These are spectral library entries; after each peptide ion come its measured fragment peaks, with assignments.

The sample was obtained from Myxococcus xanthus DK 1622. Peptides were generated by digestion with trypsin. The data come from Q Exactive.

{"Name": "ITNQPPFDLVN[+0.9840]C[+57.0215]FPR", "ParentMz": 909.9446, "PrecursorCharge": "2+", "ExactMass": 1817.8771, "mz_values": [129.10,132.08,136.08,141.10,147.11,157.13,159.09,169.10,169.13,171.11,173.13,175.12,183.15,184.07,185.17,186.09,187.11,187.14,197.13,198.09,199.18,201.12,208.11,209.06,211.14,212.10,213.09,213.16,215.12,215.14,216.10,217.08,217.13,225.10,226.08,227.18,228.14,233.12,242.15,243.11,245.13,255.15,260.11,261.12,272.17,288.20,311.17,313.19,327.13,328.13,328.20,329.18,332.16,342.18,344.16,346.21,350.18,355.16,360.16,360.20,419.24,424.18,439.23,440.22,441.21,457.20,457.24,554.28,568.24,570.29,579.27,633.30,669.36,677.28,681.34,681.83,690.88,694.30,736.86,784.39,785.37,785.86,793.37,906.45,1021.48,1114.50,1168.55,1178.51,1189.64,1194.57,1260.65,1265.60,1310.66,1332.71,1344.65,1362.65,1371.72,1373.73,1394.69,1473.68], "intensity_values": [57,133,72,17,18,20,25,28,21,17,14,132,28,15,15,16,18,100,79,17,53,26,16,15,21,16,15,27,16,158,79,14,18,15,114,49,17,28,26,260,15,20,17,18,83,29,144,15,26,26,16,81,18,18,136,247,17,14,64,16,63,14,14,52,13,47,87,17,20,23,605,83,20,16,18,789,15,336,21,54,24,17,114,197,88,24,63,48,20,19,18,363,18,20,60,999,22,19,20,24], "assignment": ["","","","","","","","","","","","y1","","","LV-CO internal","","","a2","b2-H2O","TN-H2O internal","","","","","","","","LV internal","","b2","TN internal","","","","","","","","","NQ internal","","y2-NH3","","","y2","","b3-H2O","","","","","b3","","PPF internal","TNQ internal","","","","PFD internal","","y3","","b4-H2O","b4-NH3","TNQP internal","","b4","","","PPFDL internal","y4","y10 2+","PPFDLV internal","y5-NH3","","y11 2+","","y5","y12-H2O 2+","","","","y6","y7","y8","","y9","","","","","y10","","","","y11","","","","y12-NH3"]}
Estimated probability: 99%

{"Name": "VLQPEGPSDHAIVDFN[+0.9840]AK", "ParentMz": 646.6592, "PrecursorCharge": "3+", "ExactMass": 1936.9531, "mz_values": [136.08,143.12,147.11,166.06,171.11,173.13,175.12,181.10,183.11,185.16,187.07,187.14,199.11,200.14,201.12,202.08,209.09,212.10,213.16,215.14,218.15,221.13,227.10,228.13,230.19,234.12,242.15,247.11,251.15,256.09,265.12,284.12,287.17,303.18,315.17,333.18,338.13,341.22,376.15,415.68,451.19,462.24,480.25,507.73,522.27,539.26,559.76,565.24,565.32,569.94,583.24,595.27,614.78,615.31,621.34,657.82,664.85,677.33,678.32,686.33,693.28,694.35,720.28,729.39,736.34,741.85,742.35,745.84,748.36,750.38,750.85,781.37,790.37,791.33,798.38,799.38,807.43,821.42,832.48,847.43,854.41,854.90,878.46,892.41,902.37,904.41,935.46,978.48,1003.47,1015.52,1040.50,1041.51,1066.49,1077.51,1118.51,1129.64,1154.51,1229.55,1265.56,1380.61], "intensity_values": [105,45,321,43,52,76,81,72,45,713,55,100,114,95,98,45,104,40,359,43,999,50,85,151,42,52,143,47,114,45,78,63,37,43,51,216,45,155,42,88,90,40,387,36,67,51,37,38,48,83,63,126,49,85,59,82,61,37,46,216,59,121,54,82,39,65,66,41,47,100,64,41,70,98,50,389,95,86,62,52,58,102,75,58,38,95,129,36,72,75,66,153,85,49,131,53,66,52,63,141], "assignment": ["","","y1","","","","","","","a2","EG internal","","PE-CO internal","y2-H2O","y2-NH3","","PE-H2O internal","","b2","","y2","","PE internal","","","","LQ internal","","","","","PEG internal","","","y3-H2O","y3","","b3","","","","y4-H2O","y4","","","","","","","","PEGPSD internal","y5","","","","y12 2+","","","","y13 2+","","","","","","y14-H2O 2+","y14-NH3 2+","","","","y14 2+","","y15-H2O 2+","","","y15 2+","y7","","","","y16-H2O 2+","y16-NH3 2+","y8","","","","","","","y9","","","","","","","","","",""]}
Estimated probability: 99%

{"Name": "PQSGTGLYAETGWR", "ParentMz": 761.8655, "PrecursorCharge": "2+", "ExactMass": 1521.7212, "mz_values": [112.09,115.09,116.07,120.08,129.07,129.10,131.08,136.08,157.06,158.09,159.09,171.08,171.11,175.12,181.10,188.10,198.09,198.12,199.07,200.14,209.09,216.10,226.12,228.13,248.16,256.09,256.15,283.14,285.12,285.16,295.14,296.12,313.15,339.13,344.17,352.16,353.15,356.16,357.14,361.20,370.17,374.17,388.22,396.15,398.20,401.19,414.16,416.22,418.22,426.20,427.20,436.18,453.21,454.21,471.22,481.24,492.23,499.25,502.24,509.24,510.23,519.27,526.27,527.24,595.32,606.29,613.33,623.31,641.33,648.31,686.33,695.33,702.33,704.33,718.34,719.35,735.34,744.35,752.86,753.36,776.39,804.38,865.39,882.41,884.41,995.50,1052.52,1135.56,1153.57,1184.61,1192.57,1210.59,1253.59,1279.61,1281.63,1297.62,1407.66,1408.66,1410.63,1425.67], "intensity_values": [14,557,13,14,29,34,17,30,37,30,37,19,13,174,13,28,36,409,26,16,31,65,991,28,13,13,17,26,22,19,22,33,207,29,26,21,20,27,17,34,33,21,21,81,27,17,35,20,81,14,25,23,50,16,21,13,14,16,24,19,26,231,15,37,13,13,65,22,21,117,13,29,14,103,14,262,29,75,60,140,17,13,14,406,30,126,337,13,126,25,19,296,30,80,25,999,25,109,22,103], "assignment": ["immonium R-NH3","","","","","","","immonium Y","","y1-NH3","immonium W","","GL internal","y1","","QS-CO internal","QS-H2O internal","a2","","","b2-NH3","QS internal","b2","","","","","","","a3","b3-H2O","b3-NH3","b3","","y2-NH3","b4-H2O","b4-NH3","","","y2","b4","QSGT internal","","","","y3-NH3","","","y3","","","","b5-H2O","","b5","","","","y4-NH3","","b6-H2O","y4","","","","","a7","b7-H2O","b7","y5","","","y6-NH3","y13-H2O 2+","","y6","","","prec-H2O 2+","prec-NH3 2+","a8","b8","y7-NH3","y7","","y8","y9","y10-H2O","y10","","y11-H2O","y11","","y12-H2O","","y12","y13-H2O","y13-NH3","","y13"]}
Estimated probability: 99%

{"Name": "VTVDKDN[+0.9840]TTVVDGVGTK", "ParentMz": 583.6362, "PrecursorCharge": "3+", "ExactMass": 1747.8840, "mz_values": [128.11,129.10,130.09,136.08,138.09,143.12,147.11,155.12,157.13,159.08,169.06,169.13,171.11,171.14,171.15,173.09,173.11,173.13,175.12,177.10,183.11,185.09,185.13,187.07,197.13,199.13,199.14,201.12,211.14,215.10,215.14,217.13,226.12,229.12,244.13,248.16,258.11,270.18,271.18,282.18,300.15,305.18,310.21,322.19,343.20,344.20,359.16,371.19,386.21,387.22,404.25,415.23,461.27,474.18,501.75,502.25,525.79,533.75,551.29,559.28,566.37,573.25,574.79,576.30,623.28,632.30,647.35,657.35,665.30,666.31,668.33,674.30,675.37,687.34,725.36,757.33,758.37,759.39,773.37,774.44,774.89,794.35,795.35,822.38,825.41,856.40,874.41,875.49,894.42,895.42,905.44,957.46,965.46,966.46,967.46,969.45,975.46,976.53,1091.56,1206.59], "intensity_values": [353,570,141,106,36,250,243,93,141,48,41,264,239,37,833,41,40,999,557,85,134,75,79,85,266,36,661,672,88,46,39,130,205,90,247,102,40,272,284,82,42,462,46,74,113,105,125,104,515,661,46,102,625,49,105,42,46,133,210,105,117,96,77,708,37,83,108,48,96,132,87,115,922,86,121,40,135,48,41,249,122,92,266,78,151,102,114,204,101,194,143,175,223,564,576,37,138,162,133,159], "assignment": ["","y1-H2O","y1-NH3","","","","y1","","","GT internal","","","","","VV-CO internal","","","a2","","","b2-H2O","","","","","","VV internal","b2","","VD internal","","","","","DK internal","y2","","","","b3-H2O","","y3","","","VDK internal","","DKD internal","VVDG internal","","","y4","b4","y5","DKDN[+0.9840] internal","","","","","","y6-NH3","","","","y6","","","","y7-H2O","","","","","y7","","y14 2+","","","","b7","y8","y15 2+","","","","y16 2+","b8-H2O","b8","y9","","","","b9-H2O","","","","","b9","y10","y11","y12"]}
Estimated probability: 99%